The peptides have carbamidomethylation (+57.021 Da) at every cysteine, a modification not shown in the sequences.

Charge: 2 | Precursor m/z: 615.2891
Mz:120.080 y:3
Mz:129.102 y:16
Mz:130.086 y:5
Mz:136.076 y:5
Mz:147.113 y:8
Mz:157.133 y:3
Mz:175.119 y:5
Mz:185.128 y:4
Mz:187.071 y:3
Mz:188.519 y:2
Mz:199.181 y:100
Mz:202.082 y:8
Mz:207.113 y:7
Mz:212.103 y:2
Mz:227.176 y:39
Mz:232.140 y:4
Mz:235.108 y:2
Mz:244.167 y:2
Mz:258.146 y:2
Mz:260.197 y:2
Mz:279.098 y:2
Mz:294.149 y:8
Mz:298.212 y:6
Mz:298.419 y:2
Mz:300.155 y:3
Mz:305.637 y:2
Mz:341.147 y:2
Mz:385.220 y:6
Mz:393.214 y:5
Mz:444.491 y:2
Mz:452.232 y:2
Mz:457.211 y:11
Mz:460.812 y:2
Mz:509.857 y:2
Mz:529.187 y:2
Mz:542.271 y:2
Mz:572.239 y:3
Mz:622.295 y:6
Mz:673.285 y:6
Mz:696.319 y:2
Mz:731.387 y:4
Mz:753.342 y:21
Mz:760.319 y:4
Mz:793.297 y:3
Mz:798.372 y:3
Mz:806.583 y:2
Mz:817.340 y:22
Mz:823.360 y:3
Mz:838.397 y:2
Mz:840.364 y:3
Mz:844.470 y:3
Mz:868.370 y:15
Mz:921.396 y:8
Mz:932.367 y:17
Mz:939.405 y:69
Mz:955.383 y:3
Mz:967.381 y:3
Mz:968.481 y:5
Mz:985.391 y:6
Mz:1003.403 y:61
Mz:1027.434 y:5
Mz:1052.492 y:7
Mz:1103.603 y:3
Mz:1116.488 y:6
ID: IIADGSTDYM[Oxidation]K
Confidence in the match: near certain, 99%
Other possibilities: none in contention
Modifications: oxidation on M10
Elemental formula: C52H84N12O20S
Mass error: -0.7 ppm
Matched intensity: 79%
Ions assigned: 129.102 (y1-H2O); 130.086 (y1-NH3); 136.076 (imm(Y)); 147.113 (y1); 157.133 (internal-IA-CO); 185.128 (internal-IA); 187.071 (internal-AD); 199.181 (a2); 227.176 (b2); 279.098 (internal-DY); 294.149 (y2); 298.212 (b3); 300.155 (internal-IAD); 393.214 (y3-CH4SO); 457.211 (y3); 572.239 (y4); 673.285 (y5); 696.319 (y6-CH4SO); 753.342 (y7-CH4SO); 760.319 (y6); 817.340 (y7); 868.370 (y8-CH4SO); 932.367 (y8); 939.405 (y9-CH4SO); 985.391 (y9-H2O); 1003.403 (y9); 1052.492 (y10-CH4SO); 1116.488 (y10)

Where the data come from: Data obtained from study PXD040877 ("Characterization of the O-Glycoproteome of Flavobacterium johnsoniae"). Source organism: Flavobacterium johnsoniae UW101. Sample conditions: strain: UW101; extract: SDS-PAGE gel bands, trypsin digest. Digestion protease: trypsin. The instrument was Orbitrap Fusion Lumos.